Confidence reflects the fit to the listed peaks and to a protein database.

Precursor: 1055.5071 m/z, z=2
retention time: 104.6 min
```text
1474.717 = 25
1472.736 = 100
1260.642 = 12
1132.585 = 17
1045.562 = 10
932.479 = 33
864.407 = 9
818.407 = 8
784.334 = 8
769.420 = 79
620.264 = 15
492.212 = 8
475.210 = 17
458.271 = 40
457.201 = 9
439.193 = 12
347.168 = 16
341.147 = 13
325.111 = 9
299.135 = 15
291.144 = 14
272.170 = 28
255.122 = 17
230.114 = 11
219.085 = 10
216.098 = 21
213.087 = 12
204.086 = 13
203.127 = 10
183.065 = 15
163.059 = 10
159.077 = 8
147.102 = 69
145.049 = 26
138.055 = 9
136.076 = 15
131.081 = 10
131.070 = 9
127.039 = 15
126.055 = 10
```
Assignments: y_13 1472.736; y_7 769.420; y_4 458.271; y_8 932.479; y_2 272.170; internal SQ 216.098; y_10 1132.585; b_5 475.210; b_6-H2O 620.264; immonium Y 136.076; internal PDQ 341.147; y_11 1260.642; internal PD 213.087; internal QT 230.114; y_9 1045.562; a_2 131.081; b_5-H2O 457.201; y_14++ 818.407; b_2 159.077
Proposed peptide: SASQTYPDQSLYPVDSVPR
Conf.: 99%
Mods: none
Molecular formula: C92H140N24O33
Monoisotopic mass: 2109.0015 Da
Precursor error: -0.9 ppm
Share of listed intensity explained: 58%
Bonds covered: 10 of 18
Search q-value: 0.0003
Precursor neutral mass: 2109.000 Da
Specificity: one end was not made by the enzyme
Order taken from the database: S1-A2, S3-T5, P7-D8, P13-D15, S16-V17, P18-R19

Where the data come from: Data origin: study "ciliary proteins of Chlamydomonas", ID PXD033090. The sample derives from Chlamydomonas reinhardtii. Enzyme: trypsin. Fragment spectra were generated by HCD and measured on Q Exactive HF.